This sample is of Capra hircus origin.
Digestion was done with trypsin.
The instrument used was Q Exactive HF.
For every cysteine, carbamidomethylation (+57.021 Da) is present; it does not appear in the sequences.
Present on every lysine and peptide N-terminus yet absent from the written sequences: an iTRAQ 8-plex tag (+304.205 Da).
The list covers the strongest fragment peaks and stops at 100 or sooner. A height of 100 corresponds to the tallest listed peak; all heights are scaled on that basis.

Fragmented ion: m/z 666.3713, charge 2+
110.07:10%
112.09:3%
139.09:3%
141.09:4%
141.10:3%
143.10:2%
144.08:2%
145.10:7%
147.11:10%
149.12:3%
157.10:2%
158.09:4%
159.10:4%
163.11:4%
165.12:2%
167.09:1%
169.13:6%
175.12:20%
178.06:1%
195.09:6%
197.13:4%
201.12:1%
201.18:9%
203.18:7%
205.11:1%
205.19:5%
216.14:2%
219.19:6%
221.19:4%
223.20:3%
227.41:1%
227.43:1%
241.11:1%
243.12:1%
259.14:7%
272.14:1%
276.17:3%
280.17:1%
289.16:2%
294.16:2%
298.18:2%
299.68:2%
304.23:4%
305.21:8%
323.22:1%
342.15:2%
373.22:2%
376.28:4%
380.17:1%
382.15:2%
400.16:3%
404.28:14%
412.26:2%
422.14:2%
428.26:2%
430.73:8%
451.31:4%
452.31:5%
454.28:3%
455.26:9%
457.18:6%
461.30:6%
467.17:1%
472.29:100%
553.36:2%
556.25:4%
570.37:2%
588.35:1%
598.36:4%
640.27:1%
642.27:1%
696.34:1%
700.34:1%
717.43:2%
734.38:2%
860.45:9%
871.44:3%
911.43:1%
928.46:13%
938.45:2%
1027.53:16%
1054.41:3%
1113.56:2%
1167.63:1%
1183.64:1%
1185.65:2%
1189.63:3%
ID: VGHFDPVTR - secure, 99%
Modifications: only the fixed ones
Chemical formula: C53[13C]7H94N17[15N]O16
Error: -1.5 ppm
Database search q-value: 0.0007
Taxon: Capra hircus
Residues the ladder does not order: P6-V7
Ions assigned:
mz,ion
110.07,imm. H
112.09,imm. R-NH3
158.09,y1-NH3
167.09,internal-GH-CO
169.13,internal-PV-CO
175.12,y1
195.09,internal-GH
197.13,internal-PV
201.12,internal-VT
259.14,y2-NH3
276.17,y2
280.17,internal-PVT-H2O
294.16,y5++
298.18,internal-PVT
305.21,cleaved tag
342.15,internal-GHF
373.22,b4++
376.28,a1
400.16,internal-HFD
404.28,b1
430.73,b5++
454.28,y4-H2O
455.26,y4-NH3
457.18,internal-GHFD
461.30,b2
472.29,y4
570.37,a3
598.36,b3
734.38,y6
860.45,b5
871.44,y7
911.43,y8-NH3
928.46,y8